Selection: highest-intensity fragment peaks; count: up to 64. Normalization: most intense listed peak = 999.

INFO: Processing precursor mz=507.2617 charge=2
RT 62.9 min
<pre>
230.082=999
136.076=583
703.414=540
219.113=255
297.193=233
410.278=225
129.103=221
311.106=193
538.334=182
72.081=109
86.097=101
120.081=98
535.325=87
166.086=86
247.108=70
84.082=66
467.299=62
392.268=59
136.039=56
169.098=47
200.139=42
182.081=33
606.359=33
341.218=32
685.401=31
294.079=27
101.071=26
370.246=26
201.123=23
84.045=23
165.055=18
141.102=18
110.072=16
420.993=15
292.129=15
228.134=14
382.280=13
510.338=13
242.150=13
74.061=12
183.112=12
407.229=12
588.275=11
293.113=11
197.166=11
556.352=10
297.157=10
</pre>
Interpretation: YM[+15.9949]PAKIGAF [confident, 99%]
Modifications: oxidation on M2 | Calculated mass: 1012.5052 Da | Bonds covered: 5 of 8 | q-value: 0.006 | From protein: Serine palmitoyltransferase 2 (SPTLC2, O15270) | Precursor neutral mass: 1012.509 Da | Order not shown by the fragments: Y1-M2, I6-A8
Labelled peaks:
166.086 → y1
407.229 → y4
535.325 → y5
606.359 → y6
703.414 → y7
311.106 → b2
219.113 → y2-H2O
247.108 → b2-CH4SO
242.150 → int. IGA
297.193 → int. PAK
370.246 → int. AKIG
410.278 → int. PAKI
467.299 → int. PAKIG
538.334 → int. PAKIGA
84.082 → imm(K-NH3)
86.097 → imm(L/I)
120.081 → imm(F)
136.076 → imm(Y)

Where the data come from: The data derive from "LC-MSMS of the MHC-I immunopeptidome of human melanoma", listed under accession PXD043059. The sample is from Homo sapiens. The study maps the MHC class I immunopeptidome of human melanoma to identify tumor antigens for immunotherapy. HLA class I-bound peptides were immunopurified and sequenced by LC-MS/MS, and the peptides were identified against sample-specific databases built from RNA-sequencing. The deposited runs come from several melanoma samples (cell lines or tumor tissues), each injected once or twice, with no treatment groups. Conditions of this sample: extract: MHC class I immunoprecipitated peptides. Proteolytic digestion was not part of the sample preparation. Which instrument? orbitrap.